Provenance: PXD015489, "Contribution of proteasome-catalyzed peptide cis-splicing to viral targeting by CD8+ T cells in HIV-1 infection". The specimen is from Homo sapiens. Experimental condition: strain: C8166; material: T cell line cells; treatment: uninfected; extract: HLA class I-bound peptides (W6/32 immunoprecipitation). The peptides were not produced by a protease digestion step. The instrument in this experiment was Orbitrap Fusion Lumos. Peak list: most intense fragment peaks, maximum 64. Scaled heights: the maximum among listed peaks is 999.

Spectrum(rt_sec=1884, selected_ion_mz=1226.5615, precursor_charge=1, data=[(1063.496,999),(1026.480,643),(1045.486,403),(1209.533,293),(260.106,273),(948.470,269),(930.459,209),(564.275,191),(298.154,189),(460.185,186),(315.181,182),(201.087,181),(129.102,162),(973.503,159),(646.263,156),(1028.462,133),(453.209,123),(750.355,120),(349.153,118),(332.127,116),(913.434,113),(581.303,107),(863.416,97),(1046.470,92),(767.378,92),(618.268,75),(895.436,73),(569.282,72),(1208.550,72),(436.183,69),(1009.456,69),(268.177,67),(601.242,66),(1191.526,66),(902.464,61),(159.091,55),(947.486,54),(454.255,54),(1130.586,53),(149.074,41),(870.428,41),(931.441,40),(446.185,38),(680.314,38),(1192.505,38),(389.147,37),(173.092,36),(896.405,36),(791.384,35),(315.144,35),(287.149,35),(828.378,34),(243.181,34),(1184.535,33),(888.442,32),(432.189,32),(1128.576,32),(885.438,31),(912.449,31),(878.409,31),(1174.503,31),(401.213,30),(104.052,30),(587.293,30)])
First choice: AEMQWKRDY
Match confidence: very strong, 99%
Could also be: none
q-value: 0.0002; Organism: Homo sapiens; Measured neutral mass: 1225.554 Da; Residues the ladder does not order: A1-E2
Fragment assignments:
mz,ion
1026.480,y7
1045.486,b8
1209.533,parent-17
260.106,internal MQ
930.459,b7
564.275,y4-17
460.185,b4
315.181,internal WK
201.087,b2
646.263,b5
1028.462,b8-17
453.209,y3
750.355,y5-17
332.127,b3
913.434,b7-17
581.303,y4
767.378,y5
618.268,a5
895.436,y6
1208.550,parent-18
1009.456,y7-17
902.464,a7
159.091,immonium W
446.185,internal MQW
389.147,internal EMQ
173.092,a2
315.144,internal QW
287.149,internal QW-28
432.189,a4
912.449,b7-18
878.409,y6-17
104.052,immonium M